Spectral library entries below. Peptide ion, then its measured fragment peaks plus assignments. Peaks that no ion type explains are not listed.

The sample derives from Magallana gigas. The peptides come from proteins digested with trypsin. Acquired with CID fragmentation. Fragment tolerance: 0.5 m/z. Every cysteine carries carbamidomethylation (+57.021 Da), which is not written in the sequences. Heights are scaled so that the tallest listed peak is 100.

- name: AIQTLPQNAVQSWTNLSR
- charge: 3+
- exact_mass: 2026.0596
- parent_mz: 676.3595
509.35|19 <b5-H2O+>
527.37|18 <b5+>
528.43|5 <b5+ iso1>
590.38|14 <y5+>
638.46|7 <y11++>
751.15|100 <y13++>
776.51|5 <y6+>
807.70|6 <y14++>
857.95|4 <y15++>
863.62|13 <y7+>
864.48|5 <y7+ iso1>
883.61|10 <b16++>
922.19|6 <y16++>
991.52|7 <y8+>
992.54|5 <y8+ iso1>
$$$$
Confidence: 0.99

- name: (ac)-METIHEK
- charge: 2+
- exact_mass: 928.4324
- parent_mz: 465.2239
146.07|10 <a1+>
174.07|22 <b1+>
258.22|12 <y2-H2O+>
276.25|14 <y2+>
303.24|9 <b2+>
378.87|50 <y6++>
386.17|11 <b3-H2O+>
404.27|11 <b3+>
413.32|25 <y3+>
456.07|100 <precursor-H2O++>
499.25|11 <b4-H2O+>
526.26|22 <y4+>
610.34|9 <y5-NH3+>
627.37|59 <y5+>
628.38|18 <y5+ iso1>
654.29|23 <b5+>
738.42|13 <y6-H2O+>
756.43|62 <y6+>
757.38|25 <y6+ iso1>
783.35|11 <b6+>
$$$$
Confidence: 0.99

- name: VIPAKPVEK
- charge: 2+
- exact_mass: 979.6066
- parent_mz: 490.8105
185.19|5 <a2+>
213.21|4 <b2+>
384.97|100 <y7++>
472.42|7 <y4+>
481.91|7 <precursor-H2O++>
768.49|28 <y7+>
769.45|6 <y7+ iso1>
$$$$
Confidence: 0.90